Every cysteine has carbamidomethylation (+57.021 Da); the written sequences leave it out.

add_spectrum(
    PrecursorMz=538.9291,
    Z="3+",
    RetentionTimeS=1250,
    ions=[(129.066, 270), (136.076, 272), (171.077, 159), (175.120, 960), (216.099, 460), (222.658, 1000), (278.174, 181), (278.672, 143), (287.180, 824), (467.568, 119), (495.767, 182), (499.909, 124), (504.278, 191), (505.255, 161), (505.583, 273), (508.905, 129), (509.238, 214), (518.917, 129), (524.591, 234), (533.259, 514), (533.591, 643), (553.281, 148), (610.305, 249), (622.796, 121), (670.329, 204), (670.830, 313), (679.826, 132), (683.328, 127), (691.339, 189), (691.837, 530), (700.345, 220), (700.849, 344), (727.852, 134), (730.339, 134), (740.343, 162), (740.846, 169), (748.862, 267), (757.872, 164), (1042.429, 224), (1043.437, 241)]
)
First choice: TNYNDRYDEIRR
Certainty: 90%
Runners-up: none in contention
Chemical formula: C67H103N23O24; Calculated monoisotopic mass: 1613.7546 Da; Mass error: +6.7 ppm; Cleavages seen: 5 of 11; Protein's organism: Mus musculus; Measured neutral mass: 1613.765 Da; Stretches of unproven order: T1-N2, Y3-D5, R6-D8, I10-R11
Annotation: 136.08 imm(Y), 175.12 y1, 216.10 b2, 222.66 y3++, 278.17 y4-H2O++, 287.18 y4++, 495.77 y7-NH3++, 504.28 y7++, 533.26 p-NH3+++, 533.59 p-NH3+++ isotope, 553.28 y8-NH3++, 610.31 y9-NH3++, 691.34 y10-H2O++, 691.84 y10-NH3++, 700.35 y10++, 700.85 y10++ isotope, 1042.43 b8, 1043.44 b8 isotope

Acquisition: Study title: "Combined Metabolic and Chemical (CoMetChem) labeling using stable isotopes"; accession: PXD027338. Derived from Mus musculus. Conditions of this sample: strain: RAW 264.7; material: histones from macrophage cell nuclei; extract: acid extraction, chemical acetylation with 13C4,D6-acetic anhydride, tryptic digest; method: nano-LC-MS/MS, Orbitrap, DDA with inclusion list. Digestion protease: trypsin. The fragments were produced by HCD.